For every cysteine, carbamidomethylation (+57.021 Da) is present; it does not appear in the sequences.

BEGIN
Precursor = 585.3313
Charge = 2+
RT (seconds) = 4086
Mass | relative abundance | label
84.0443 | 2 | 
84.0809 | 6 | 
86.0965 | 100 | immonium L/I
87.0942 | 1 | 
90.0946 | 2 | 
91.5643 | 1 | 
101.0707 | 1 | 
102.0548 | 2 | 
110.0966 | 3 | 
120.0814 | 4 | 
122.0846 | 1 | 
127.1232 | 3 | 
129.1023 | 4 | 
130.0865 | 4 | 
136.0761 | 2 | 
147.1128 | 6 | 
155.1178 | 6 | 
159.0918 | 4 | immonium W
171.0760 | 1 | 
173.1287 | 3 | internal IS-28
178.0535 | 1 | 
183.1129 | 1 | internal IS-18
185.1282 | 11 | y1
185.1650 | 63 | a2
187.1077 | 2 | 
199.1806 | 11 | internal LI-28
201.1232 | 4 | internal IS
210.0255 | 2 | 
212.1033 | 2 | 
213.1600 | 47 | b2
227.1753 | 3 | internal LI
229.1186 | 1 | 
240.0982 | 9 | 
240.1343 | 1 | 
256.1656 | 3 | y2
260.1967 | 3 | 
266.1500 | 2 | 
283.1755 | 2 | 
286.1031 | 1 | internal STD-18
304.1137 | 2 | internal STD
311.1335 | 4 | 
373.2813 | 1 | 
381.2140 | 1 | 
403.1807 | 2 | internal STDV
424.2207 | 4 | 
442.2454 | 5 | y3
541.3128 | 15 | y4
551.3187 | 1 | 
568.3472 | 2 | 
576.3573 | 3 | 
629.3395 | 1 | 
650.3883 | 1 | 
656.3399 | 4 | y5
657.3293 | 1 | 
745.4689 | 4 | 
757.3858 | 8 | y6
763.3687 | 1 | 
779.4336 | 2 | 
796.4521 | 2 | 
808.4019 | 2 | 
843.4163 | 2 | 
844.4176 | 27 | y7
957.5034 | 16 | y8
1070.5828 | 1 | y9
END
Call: VLISTDVWAR(+10.01)
Reliability: almost certain
Modifications: a heavy SILAC label on R10
Elemental formula: C47[13C]6H86N10[15N]4O15
Calculated mass: 1168.6480 Da
Matched intensity: 76%
Bonds covered: 9 of 9
Species: Homo sapiens
Neutral mass: 1168.648 Da
Order not fixed by the main ion series: none

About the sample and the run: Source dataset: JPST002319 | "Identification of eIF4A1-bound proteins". The sample derives from Homo sapiens. The sample: strain: HEK293; material: cells; extract: streptavidin pulldown; silac mix: light naive cells vs heavy SBP-tagged eIF4A1-expressing cells. The digesting enzyme was trypsin. MS instrument: Q Exactive.